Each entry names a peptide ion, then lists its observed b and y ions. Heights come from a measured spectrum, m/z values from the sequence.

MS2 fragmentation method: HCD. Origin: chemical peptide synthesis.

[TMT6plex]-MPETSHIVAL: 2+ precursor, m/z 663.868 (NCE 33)
add_peak(203.139, 2.0) y2
add_peak(361.211, 4.0) b1
add_peak(456.726, 100.0) b6^2
add_peak(513.268, 41.0) b7^2
add_peak(562.802, 21.0) b8^2
add_peak(587.306, 2.0) b3
add_peak(598.321, 8.0) b9^2
add_peak(688.354, 3.0) b4
add_peak(775.386, 22.0) b5
add_peak(912.445, 7.0) b6

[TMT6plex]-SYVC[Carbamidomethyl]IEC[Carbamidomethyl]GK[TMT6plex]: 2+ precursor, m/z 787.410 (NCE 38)
add_peak(317.202, 87.0) b1
add_peak(376.276, 32.0) y1
add_peak(433.297, 46.0) y2
add_peak(480.266, 100.0) b2
add_peak(579.334, 64.0) b3
add_peak(593.328, 65.0) y3
add_peak(722.370, 59.0) y4
add_peak(739.365, 70.0) b4
add_peak(835.455, 27.0) y5
add_peak(852.449, 21.0) b5
add_peak(981.491, 24.0) b6
add_peak(995.485, 41.0) y6
add_peak(1094.554, 18.0) y7
add_peak(1141.522, 6.0) b7
add_peak(1198.543, 2.0) b8
add_peak(1257.617, 9.0) y8

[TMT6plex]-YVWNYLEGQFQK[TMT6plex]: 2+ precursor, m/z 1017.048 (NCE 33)
add_peak(376.276, 53.0) y1
add_peak(393.234, 96.0) b1
add_peak(492.302, 100.0) b2
add_peak(504.334, 29.0) y2
add_peak(651.403, 37.0) y3
add_peak(678.381, 36.0) b3
add_peak(779.461, 10.0) y4
add_peak(792.424, 42.0) b4
add_peak(836.483, 57.0) y5
add_peak(955.488, 36.0) b5
add_peak(965.525, 37.0) y6
add_peak(1068.572, 21.0) b6
add_peak(1078.609, 28.0) y7
add_peak(1197.614, 23.0) b7
add_peak(1241.673, 16.0) y8
add_peak(1254.636, 5.0) b8
add_peak(1355.716, 18.0) y9
add_peak(1382.694, 8.0) b9
add_peak(1529.763, 3.0) b10
add_peak(1541.795, 18.0) y10
add_peak(1640.863, 7.0) y11
add_peak(1657.821, 2.0) b11

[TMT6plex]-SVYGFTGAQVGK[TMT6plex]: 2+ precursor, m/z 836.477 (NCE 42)
add_peak(317.202, 100.0) b1
add_peak(376.276, 21.0) y1
add_peak(416.271, 55.0) b2
add_peak(433.297, 48.0) y2
add_peak(532.366, 21.0) y3
add_peak(579.334, 25.0) b3
add_peak(636.355, 28.0) b4
add_peak(660.424, 8.0) y4
add_peak(731.461, 5.0) y5
add_peak(783.424, 13.0) b5
add_peak(788.483, 9.0) y6
add_peak(884.472, 6.0) b6
add_peak(889.530, 6.0) y7
add_peak(941.493, 9.0) b7
add_peak(1012.530, 7.0) b8
add_peak(1036.599, 2.0) y8
add_peak(1093.620, 4.0) y9
add_peak(1140.589, 6.0) b9
add_peak(1239.657, 1.0) b10
add_peak(1256.684, 2.0) y10

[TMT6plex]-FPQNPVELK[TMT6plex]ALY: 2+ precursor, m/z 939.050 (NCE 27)
add_peak(377.239, 83.0) b1
add_peak(474.291, 2.0) b2
add_peak(602.350, 8.0) b3
add_peak(716.393, 24.0) b4
add_peak(723.460, 10.0) y4
add_peak(750.935, 51.0) y11^2
add_peak(756.453, 33.0) b9^2
add_peak(791.971, 43.0) b10^2
add_peak(836.544, 14.0) y5
add_peak(848.514, 100.0) b11^2
add_peak(965.587, 10.0) y6
add_peak(1041.557, 15.0) b7
add_peak(1154.641, 6.0) b8
add_peak(1161.708, 33.0) y8
add_peak(1275.751, 12.0) y9
add_peak(1403.810, 3.0) y10
add_peak(1500.862, 89.0) y11

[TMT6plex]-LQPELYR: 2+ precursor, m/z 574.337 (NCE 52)
add_peak(175.119, 73.0) y1
add_peak(338.182, 11.0) y2
add_peak(343.254, 80.0) b1
add_peak(451.266, 13.0) y3
add_peak(471.313, 100.0) b2
add_peak(568.366, 2.0) b3
add_peak(580.309, 2.0) y4
add_peak(677.362, 8.0) y5
add_peak(697.408, 13.0) b4
add_peak(805.420, 1.0) y6

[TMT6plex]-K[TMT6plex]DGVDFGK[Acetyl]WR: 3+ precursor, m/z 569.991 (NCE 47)
add_peak(175.119, 72.0) y1
add_peak(294.218, 8.0) b1^2
add_peak(351.731, 77.0) b2^2
add_peak(361.198, 16.0) y2
add_peak(380.242, 21.0) b3^2
add_peak(429.776, 9.0) b4^2
add_peak(487.290, 93.0) b5^2
add_peak(531.304, 4.0) y3
add_peak(560.824, 10.0) b6^2
add_peak(587.428, 5.0) b1
add_peak(588.325, 25.0) y4
add_peak(589.335, 17.0) b7^2
add_peak(702.455, 10.0) b2
add_peak(735.394, 100.0) y5
add_peak(759.477, 3.0) b3
add_peak(850.421, 13.0) y6
add_peak(949.489, 3.0) y7
add_peak(973.572, 9.0) b5
add_peak(1006.510, 36.0) y8
add_peak(1121.537, 7.0) y9
add_peak(1177.662, 3.0) b7

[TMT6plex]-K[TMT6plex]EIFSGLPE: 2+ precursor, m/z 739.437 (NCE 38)
add_peak(148.060, 2.0) y1
add_peak(245.113, 100.0) y2
add_peak(358.197, 2.0) y3
add_peak(488.815, 12.0) b4^2
add_peak(532.331, 25.0) b5^2
add_peak(560.842, 95.0) b6^2
add_peak(587.428, 5.0) b1
add_peak(617.384, 23.0) b7^2
add_peak(716.471, 9.0) b2
add_peak(829.555, 7.0) b3
add_peak(976.623, 5.0) b4
add_peak(1063.655, 5.0) b5
add_peak(1120.677, 21.0) b6
add_peak(1233.761, 9.0) b7

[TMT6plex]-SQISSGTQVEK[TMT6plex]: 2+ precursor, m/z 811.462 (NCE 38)
add_peak(317.202, 50.0) b1
add_peak(376.276, 89.0) y1
add_peak(445.261, 100.0) b2
add_peak(505.318, 52.0) y2
add_peak(558.345, 58.0) b3
add_peak(604.387, 34.0) y3
add_peak(645.377, 41.0) b4
add_peak(789.430, 24.0) b6
add_peak(833.493, 12.0) y5
add_peak(977.547, 30.0) y7
add_peak(1018.537, 40.0) b8
add_peak(1064.578, 63.0) y8
add_peak(1117.605, 17.0) b9
add_peak(1177.663, 21.0) y9
add_peak(1246.648, 25.0) b10
add_peak(1305.721, 13.0) y10

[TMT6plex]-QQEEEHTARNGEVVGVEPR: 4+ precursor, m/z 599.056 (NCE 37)
add_peak(175.119, 37.0) y1
add_peak(272.172, 100.0) y2
add_peak(358.229, 26.0) b1
add_peak(401.214, 5.0) y3
add_peak(486.287, 27.0) b2
add_peak(500.283, 6.0) y4
add_peak(503.913, 1.0) b11^3
add_peak(505.741, 5.0) b6^2
add_peak(546.927, 4.0) b12^3
add_peak(556.265, 4.0) b7^2
add_peak(557.304, 45.0) y5
add_peak(591.783, 3.0) b8^2
add_peak(615.330, 24.0) b3
add_peak(641.847, 4.0) y12^2
add_peak(656.373, 18.0) y6
add_peak(669.834, 2.0) b9^2
add_peak(692.371, 10.0) y13^2
add_peak(726.855, 1.0) b10^2
add_peak(744.373, 23.0) b4
add_peak(755.366, 2.0) b11^2
add_peak(755.441, 3.0) y7
add_peak(760.900, 7.0) y14^2
add_peak(819.887, 29.0) b12^2
add_peak(869.421, 3.0) b13^2
add_peak(873.415, 21.0) b5
add_peak(941.505, 4.0) y9
add_peak(947.466, 3.0) b15^2
add_peak(1010.474, 3.0) b6
add_peak(1055.548, 3.0) y10

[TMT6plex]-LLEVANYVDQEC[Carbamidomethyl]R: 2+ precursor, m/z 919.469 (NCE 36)
add_peak(175.119, 21.0) y1
add_peak(335.150, 37.0) y2
add_peak(343.254, 72.0) b1
add_peak(456.338, 38.0) b2
add_peak(464.192, 5.0) y3
add_peak(585.381, 82.0) b3
add_peak(592.251, 100.0) y4
add_peak(684.449, 41.0) b4
add_peak(707.278, 11.0) y5
add_peak(755.486, 27.0) b5
add_peak(806.346, 8.0) y6
add_peak(869.529, 36.0) b6
add_peak(969.409, 11.0) y7
add_peak(1032.593, 25.0) b7
add_peak(1083.452, 18.0) y8
add_peak(1131.661, 11.0) b8
add_peak(1154.490, 39.0) y9
add_peak(1246.688, 27.0) b9
add_peak(1253.558, 33.0) y10
add_peak(1374.747, 4.0) b10
add_peak(1382.600, 25.0) y11
add_peak(1495.685, 34.0) y12
add_peak(1503.789, 3.0) b11
add_peak(1663.820, 7.0) b12